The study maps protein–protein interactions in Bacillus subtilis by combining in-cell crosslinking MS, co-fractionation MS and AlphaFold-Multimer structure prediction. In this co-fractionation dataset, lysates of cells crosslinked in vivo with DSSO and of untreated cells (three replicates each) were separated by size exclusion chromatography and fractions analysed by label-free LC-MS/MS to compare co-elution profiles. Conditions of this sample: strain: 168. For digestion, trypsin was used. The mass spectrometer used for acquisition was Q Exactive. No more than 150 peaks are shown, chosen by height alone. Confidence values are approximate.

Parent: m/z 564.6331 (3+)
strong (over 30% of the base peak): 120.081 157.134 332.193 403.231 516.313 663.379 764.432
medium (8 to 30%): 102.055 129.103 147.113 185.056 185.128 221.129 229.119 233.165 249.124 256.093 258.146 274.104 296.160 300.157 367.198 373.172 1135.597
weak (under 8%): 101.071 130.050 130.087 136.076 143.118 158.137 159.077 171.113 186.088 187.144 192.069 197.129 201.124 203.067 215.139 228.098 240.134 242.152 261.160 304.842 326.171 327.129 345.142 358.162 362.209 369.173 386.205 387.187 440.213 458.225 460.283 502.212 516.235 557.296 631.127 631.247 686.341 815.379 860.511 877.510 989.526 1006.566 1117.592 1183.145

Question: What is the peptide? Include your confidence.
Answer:
- AIDSAVEELTFIAGQK, 99%

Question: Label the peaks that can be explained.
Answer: 101.071: Q immonium, 102.055: E immonium, 120.081: F immonium, 129.103: y1-H2O, 130.087: y1-NH3, 143.118: internal AV-CO, 147.113: y1, 157.134: a2, 158.137: a2 isotope, 159.077: internal SA, 171.113: internal AV, 185.056: internal DS-H2O, 185.128: b2, 186.088: internal GQ, 187.144: internal LT-CO, 197.129: internal LT-H2O, 201.124: internal ID-CO, 203.067: internal DS, 215.139: internal LT, 221.129: internal TF-CO, 229.119: internal ID, 233.165: internal FI-CO, 242.152: internal IAG, 249.124: internal TF, 256.093: internal DSA-H2O, 258.146: y2-NH3, 261.160: internal FI, 274.104: internal DSA, 300.157: b3, 332.193: y3, 358.162: internal VEE, 362.209: internal LTF, 369.173: b4-H2O, 373.172: internal DSAV, 386.205: y4-NH3, 387.187: b4, 403.231: y4, 440.213: b5-H2O, 458.225: b5, 516.313: y5, 557.296: b6, 663.379: y6, 686.341: b7, 764.432: y7, 815.379: b8, 877.510: y8, 989.526: y9-NH3, 1006.566: y9, 1117.592: y10-H2O, 1135.597: y10